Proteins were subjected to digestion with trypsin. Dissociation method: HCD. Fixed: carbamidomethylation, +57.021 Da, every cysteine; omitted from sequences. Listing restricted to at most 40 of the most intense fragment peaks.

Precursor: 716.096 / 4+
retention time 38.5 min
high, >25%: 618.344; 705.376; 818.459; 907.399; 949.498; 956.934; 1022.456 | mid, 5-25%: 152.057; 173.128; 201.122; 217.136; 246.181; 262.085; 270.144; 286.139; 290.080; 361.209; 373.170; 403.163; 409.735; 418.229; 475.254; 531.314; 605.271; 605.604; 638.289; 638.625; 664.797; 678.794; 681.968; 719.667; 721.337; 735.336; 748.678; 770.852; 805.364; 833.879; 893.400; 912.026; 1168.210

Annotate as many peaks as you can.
{"y2 +VK": 246.18, "y3 +D": 361.21, "y4 +G": 418.23, "y5 +L": 531.31, "y6 +S": 618.34, "y7 +S": 705.38, "y8 +I": 818.46, "y8^2": 409.74, "y9 +M": 949.50, "y9^2": 475.25, "b2 +CE": 290.08, "b3 +L": 403.16, "b11^2": 678.79, "b12^2 +L": 735.34, "b13^2 +A": 770.85, "b16^2 +SGE": 907.40, "b16^3": 605.27, "b17^2 +V": 956.93, "b17^3": 638.29, "b18^2 +M": 1022.46, "b18^3": 681.97, "b19^3 +I": 719.67, "b20^3 +S": 748.68, "b14-18^2": 805.36, "b15-18^2": 833.88, "a2": 262.09, "internal IS-28": 173.13, "internal IS": 201.12, "internal GEV": 286.14, "internal SGEV": 373.17, "b17^3 isotope": 638.63}

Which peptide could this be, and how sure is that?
{"CELAFLHTSHCLASGEVMISSLGDVK": "99%"}

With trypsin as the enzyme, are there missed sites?
The peptide contains none.

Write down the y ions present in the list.
y2, y3, y4, y5, y6, y7, y8 and y9.

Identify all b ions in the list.
b2, b3, b11, b12, b13, b16, b17, b18, b19 and b20.

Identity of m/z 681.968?
The peak at m/z 681.968 comes from b18^3, that is, the first 18 residues (CELAFLHTSHCLASGEVM), charge 3+.